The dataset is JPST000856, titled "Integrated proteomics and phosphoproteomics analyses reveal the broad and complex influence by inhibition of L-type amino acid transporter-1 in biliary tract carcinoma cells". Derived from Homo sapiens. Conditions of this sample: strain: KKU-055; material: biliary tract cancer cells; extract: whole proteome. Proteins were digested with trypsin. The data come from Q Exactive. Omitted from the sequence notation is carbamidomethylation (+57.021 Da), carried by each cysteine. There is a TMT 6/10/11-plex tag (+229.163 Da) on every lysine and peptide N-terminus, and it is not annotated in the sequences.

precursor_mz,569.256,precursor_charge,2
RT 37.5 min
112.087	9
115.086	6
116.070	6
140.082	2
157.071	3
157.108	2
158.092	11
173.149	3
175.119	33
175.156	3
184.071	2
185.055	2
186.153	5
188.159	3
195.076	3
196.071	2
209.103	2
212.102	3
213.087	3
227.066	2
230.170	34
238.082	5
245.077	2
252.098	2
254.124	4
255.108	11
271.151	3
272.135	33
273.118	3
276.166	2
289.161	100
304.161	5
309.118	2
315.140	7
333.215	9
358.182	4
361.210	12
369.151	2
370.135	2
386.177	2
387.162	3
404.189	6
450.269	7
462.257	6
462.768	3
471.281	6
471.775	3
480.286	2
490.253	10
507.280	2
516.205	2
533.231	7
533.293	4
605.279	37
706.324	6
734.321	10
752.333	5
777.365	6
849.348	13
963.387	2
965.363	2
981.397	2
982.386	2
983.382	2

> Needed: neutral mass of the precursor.
The value is 1136.497 Da, the product of (m/z − 1.00728) and 2.

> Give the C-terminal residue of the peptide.
Arginine, i.e. R.

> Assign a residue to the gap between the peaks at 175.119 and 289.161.
That is a gap of 114.042, so it matches asparagine (N) (residue mass 114.043).

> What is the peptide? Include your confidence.
MEDEN[+0.9840]NR 99%

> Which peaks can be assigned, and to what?
imm(R-NH3) 112.087
y(1)-H2O 157.108
y(1)-NH3 158.092
y(1) 175.119
internal ED-H2O 227.066
intact tag 230.170
internal ED 245.077
y(2)-H2O 271.151
y(2)-NH3 272.135
y(2) 289.161
a(1) 333.215
b(1) 361.210
y(3)-H2O 386.177
y(3)-NH3 387.162
y(3) 404.189
a(2) 462.257
b(2) 490.253
y(4)-NH3 516.205
y(4) 533.231
b(3) 605.279
a(4) 706.324
b(4) 734.321
b(5) 849.348
b(6) 963.387

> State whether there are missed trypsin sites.
It has none.

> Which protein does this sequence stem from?
Protein HEXIM1 (HEXIM1, O94992), residues 301 to 307.